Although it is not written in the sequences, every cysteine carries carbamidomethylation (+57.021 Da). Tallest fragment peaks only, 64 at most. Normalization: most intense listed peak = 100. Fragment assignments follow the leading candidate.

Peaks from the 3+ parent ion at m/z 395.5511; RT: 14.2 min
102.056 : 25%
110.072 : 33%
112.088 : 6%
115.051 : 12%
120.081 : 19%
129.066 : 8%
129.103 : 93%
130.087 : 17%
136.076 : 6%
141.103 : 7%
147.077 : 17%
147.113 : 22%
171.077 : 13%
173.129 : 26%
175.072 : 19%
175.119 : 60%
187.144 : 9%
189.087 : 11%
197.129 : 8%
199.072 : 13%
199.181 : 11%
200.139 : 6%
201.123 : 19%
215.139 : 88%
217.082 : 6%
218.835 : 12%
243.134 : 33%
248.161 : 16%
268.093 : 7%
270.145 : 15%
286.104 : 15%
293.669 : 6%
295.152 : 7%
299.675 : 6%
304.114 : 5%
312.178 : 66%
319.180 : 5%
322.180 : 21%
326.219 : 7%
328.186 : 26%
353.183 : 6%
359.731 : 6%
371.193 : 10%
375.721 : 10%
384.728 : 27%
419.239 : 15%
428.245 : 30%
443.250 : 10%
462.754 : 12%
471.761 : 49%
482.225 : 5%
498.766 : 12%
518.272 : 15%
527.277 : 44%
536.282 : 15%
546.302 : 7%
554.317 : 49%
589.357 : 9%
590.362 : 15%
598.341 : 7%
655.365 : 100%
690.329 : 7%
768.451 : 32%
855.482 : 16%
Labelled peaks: 175.119 (y1); 312.178 (y2); 554.317 (y3); 655.365 (y4); 328.186 (y4++); 768.451 (y5); 384.728 (y5++); 855.482 (y6); 428.245 (y6++); 471.761 (y7++); 536.282 (y8++); 243.134 (b2); 295.152 (y2-NH3); 319.180 (y4-H2O++); 375.721 (y5-H2O++); 419.239 (y6-H2O++); 462.754 (y7-H2O++); 527.277 (y8-H2O++); 215.139 (a2); 147.077 (internal-SS-CO); 173.129 (internal-SL-CO); 175.072 (internal-SS); 189.087 (internal-ES-CO); 199.072 (internal-ES-H2O); 201.123 (internal-SL); 217.082 (internal-ES); 286.104 (internal-ESS-H2O); 304.114 (internal-ESS); 102.056 (imm(E)); 110.072 (imm(H)); 112.088 (imm(R-NH3))
Hits:
#1 IESSLTK[GG]HR - almost certain, 99%
Modified residues: a diglycine remnant of ubiquitin on K7
Monoisotopic mass: 1183.6309 Da
Backbone bonds with an ion: 8 of 8
From protein: Copper-transporting ATPase 1 (ATP7A, Q04656)
Position in protein: 582-590
Neutral mass: 1183.631 Da

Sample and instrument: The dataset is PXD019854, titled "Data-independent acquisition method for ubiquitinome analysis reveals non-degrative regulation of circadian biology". Sample from Homo sapiens. Recorded for this sample: strain: U2OS; material: cells; treatment: MG132 (proteasome inhibitor); dose: 10 µM; time: 4 h; medium: DMEM with 10% fetal bovine serum; extract: diGly (K-ε-GG) antibody enrichment; fraction: pool P2. Enzymatic digestion was performed using trypsin. Acquisition details: instrument Q Exactive, fragmentation HCD.